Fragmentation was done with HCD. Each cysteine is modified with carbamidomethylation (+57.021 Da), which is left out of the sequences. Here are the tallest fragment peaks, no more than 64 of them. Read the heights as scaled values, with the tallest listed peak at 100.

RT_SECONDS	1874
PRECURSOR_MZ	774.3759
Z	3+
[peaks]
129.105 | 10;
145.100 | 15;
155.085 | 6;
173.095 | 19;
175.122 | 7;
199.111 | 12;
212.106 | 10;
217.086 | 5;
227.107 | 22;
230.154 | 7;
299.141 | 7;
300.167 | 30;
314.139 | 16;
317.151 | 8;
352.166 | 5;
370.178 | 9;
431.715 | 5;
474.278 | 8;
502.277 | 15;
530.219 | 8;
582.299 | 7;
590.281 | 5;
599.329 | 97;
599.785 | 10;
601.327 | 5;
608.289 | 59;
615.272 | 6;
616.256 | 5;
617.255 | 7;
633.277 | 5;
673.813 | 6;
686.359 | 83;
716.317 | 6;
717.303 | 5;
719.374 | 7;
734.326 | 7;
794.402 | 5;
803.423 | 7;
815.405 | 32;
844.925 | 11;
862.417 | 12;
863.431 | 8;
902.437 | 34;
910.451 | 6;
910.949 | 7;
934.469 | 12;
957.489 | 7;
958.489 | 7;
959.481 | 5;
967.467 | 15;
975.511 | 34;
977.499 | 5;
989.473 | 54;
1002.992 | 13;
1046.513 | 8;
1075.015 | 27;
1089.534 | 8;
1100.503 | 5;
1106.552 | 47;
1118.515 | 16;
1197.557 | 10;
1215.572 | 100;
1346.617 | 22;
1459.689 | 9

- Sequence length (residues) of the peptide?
  20 residues.

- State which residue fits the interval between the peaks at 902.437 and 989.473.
  That is a gap of 87.036, so it matches serine (S) (residue mass 87.032).

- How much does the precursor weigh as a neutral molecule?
  A neutral mass of 2320.106 Da follows from (m/z − 1.00728) × 3.

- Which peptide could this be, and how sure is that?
  1) YKEGDLRIMPESSESPPTER (98%)

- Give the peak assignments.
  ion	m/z
y11	1215.572
y5	599.329
y6	686.359
y11++	608.289
y9	989.473
y8	902.437
y7	815.405
y5++	300.167
y12	1346.617
int PE	227.107
y10	1118.515
int PES	314.139
int PT	199.111
y11-H2O	1197.557
y13	1459.689
int PESSE	530.219
int PESSES	617.255
b16++ isotope	910.949
y1	175.122
y5-NH3	582.299
y12++	673.813
b16++	910.451
int ES	217.086
y10-H2O	1100.503

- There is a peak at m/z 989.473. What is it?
  The peak at m/z 989.473 comes from y9, that is, the last 9 residues (SSESPPTER), charge 1+.